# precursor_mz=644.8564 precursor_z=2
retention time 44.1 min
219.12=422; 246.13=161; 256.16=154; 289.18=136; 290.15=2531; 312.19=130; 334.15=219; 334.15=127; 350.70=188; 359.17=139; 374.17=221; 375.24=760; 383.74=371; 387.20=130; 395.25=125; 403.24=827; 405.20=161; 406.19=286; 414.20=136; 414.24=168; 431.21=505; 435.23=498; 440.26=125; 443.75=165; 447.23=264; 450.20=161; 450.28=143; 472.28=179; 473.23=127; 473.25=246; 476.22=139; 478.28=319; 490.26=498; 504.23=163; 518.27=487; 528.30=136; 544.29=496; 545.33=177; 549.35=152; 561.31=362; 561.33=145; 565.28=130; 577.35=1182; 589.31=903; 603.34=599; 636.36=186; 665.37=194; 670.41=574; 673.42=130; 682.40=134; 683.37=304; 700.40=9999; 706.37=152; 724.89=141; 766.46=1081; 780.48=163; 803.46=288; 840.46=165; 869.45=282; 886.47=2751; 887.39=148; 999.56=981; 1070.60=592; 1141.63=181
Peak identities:
- b2, 219.12
- b3, 290.15
- y6²⁺, 350.70
- y3-NH3, 374.17
- a4, 375.24
- b4, 403.24
- y7-NH3²⁺, 435.23
- y4-NH3, 473.23
- y4, 490.26
- a5, 561.31
- b5, 589.31
- y5, 603.34
- y6-NH3, 683.37
- y6, 700.40
- y7-NH3, 869.45
- y7, 886.47
- y8, 999.56
- y9, 1070.60
- y10, 1141.63
ID: FAALWPIVESR, 99%
Modified residues: none; Formula: C62H93N15O15; Explained intensity: 67%; Cleavages seen: 7 of 10; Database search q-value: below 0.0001; Protein: Amylosucrase SucB (CCNA_01193, A0A0H3C6Q6); Location: 19-29; Species: Caulobacter vibrioides; Neutral mass: 1287.698 Da; Order not shown by the fragments: V8-R11

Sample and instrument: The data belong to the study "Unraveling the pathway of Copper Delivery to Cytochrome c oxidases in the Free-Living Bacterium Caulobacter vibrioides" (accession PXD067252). The sample material stems from Caulobacter vibrioides NA1000. Experimental condition: strain: NA1000; material: whole cells. The peptides come from proteins digested with trypsin. Analysis was carried out on timsTOF Pro.